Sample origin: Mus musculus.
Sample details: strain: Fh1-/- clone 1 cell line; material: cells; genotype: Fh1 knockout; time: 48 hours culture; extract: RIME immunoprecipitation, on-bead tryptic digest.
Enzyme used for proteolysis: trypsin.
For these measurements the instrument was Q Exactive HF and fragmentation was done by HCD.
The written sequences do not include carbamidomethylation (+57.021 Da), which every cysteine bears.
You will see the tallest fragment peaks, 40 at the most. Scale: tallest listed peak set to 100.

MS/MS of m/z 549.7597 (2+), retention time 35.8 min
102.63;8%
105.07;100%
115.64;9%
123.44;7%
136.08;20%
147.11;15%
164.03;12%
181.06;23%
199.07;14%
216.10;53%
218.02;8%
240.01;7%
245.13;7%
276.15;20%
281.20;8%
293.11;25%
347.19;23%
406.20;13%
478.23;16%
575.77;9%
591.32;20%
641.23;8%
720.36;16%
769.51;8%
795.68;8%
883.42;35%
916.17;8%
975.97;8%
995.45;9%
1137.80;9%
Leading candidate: SQYEIMAEK
Certainty: 99%
Mass error: -1.3 ppm | Cleavages seen: 7 of 8 | Protein: Keratin, type I cytoskeletal 19 (Krt19, P19001) | Residues whose order the peaks leave open: S1-Q2
Labelled peaks: 216.10 b2, 883.42 y7, 293.11 int(YE), 347.19 y3, 591.32 y5, 136.08 immonium Y, 276.15 y2, 478.23 y4, 720.36 y6, 147.11 y1, 199.07 b2-17, 406.20 int(YEI), 245.13 int(IM)